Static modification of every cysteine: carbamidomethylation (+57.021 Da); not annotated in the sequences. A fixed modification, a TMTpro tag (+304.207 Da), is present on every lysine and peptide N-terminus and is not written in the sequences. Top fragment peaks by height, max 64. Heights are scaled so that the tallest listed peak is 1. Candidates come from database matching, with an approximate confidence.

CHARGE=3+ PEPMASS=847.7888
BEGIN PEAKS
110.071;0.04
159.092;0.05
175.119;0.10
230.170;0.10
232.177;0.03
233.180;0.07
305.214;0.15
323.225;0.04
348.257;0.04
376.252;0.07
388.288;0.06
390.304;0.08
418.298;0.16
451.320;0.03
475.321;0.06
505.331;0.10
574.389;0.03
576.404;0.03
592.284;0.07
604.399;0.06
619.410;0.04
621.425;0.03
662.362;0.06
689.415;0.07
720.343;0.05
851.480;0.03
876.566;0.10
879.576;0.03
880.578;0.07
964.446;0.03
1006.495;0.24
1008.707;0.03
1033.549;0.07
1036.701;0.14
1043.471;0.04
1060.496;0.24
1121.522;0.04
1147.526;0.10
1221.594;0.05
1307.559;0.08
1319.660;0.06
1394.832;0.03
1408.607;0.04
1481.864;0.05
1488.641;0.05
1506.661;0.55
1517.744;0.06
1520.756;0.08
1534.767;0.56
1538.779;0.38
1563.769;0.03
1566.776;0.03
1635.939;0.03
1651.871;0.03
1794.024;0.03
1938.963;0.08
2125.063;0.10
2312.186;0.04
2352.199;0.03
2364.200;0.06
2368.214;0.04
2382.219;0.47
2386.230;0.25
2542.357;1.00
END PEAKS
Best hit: ISVKPTCSPGWQGWSSR (confidence 0.99)
Calculated mass: 2540.3455 Da; Precursor mass error: -0.4 ppm; Intensity explained: 25%; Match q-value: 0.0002; Protein match: Calsyntenin-1 (Clstn1, Q6Q0N0); Protein positions: 245-261
Explained peaks:
* 175.12 = y1 +R
* 592.28 = y5
* 720.34 = y6 +Q
* 1060.50 = y9 +PGW
* 1147.53 = y10 +S
* 1307.56 = y11 +C
* 1408.61 = y12 +T
* 418.30 = b1 +I
* 505.33 = b2 +S
* 604.40 = b3 +V
* 1036.70 = b4 +K
* 1394.83 = b7 +PTC
* 1481.86 = b8 +S
* 1635.94 = b10 +PG
* 1043.47 = y9-NH3
* 1488.64 = y13-NH3
* 390.30 = a1
* 576.40 = a3
* 1008.71 = a4
* 619.41 = internal SVK
* 159.09 = immonium W
* 305.21 = whole tag

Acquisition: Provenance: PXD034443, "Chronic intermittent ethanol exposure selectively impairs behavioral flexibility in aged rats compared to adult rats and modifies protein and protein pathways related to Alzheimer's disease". The sample under study is from Rattus norvegicus. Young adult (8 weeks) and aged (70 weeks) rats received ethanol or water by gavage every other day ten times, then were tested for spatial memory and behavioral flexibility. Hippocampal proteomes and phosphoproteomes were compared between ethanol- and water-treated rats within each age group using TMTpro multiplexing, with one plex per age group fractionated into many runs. The sample: material: hippocampus; time: aged (70 weeks old at start); tmt mix: ethanol gavage and water gavage rats; fraction: 22. The proteins underwent trypsin digestion. The spectra were recorded on Q Exactive HF.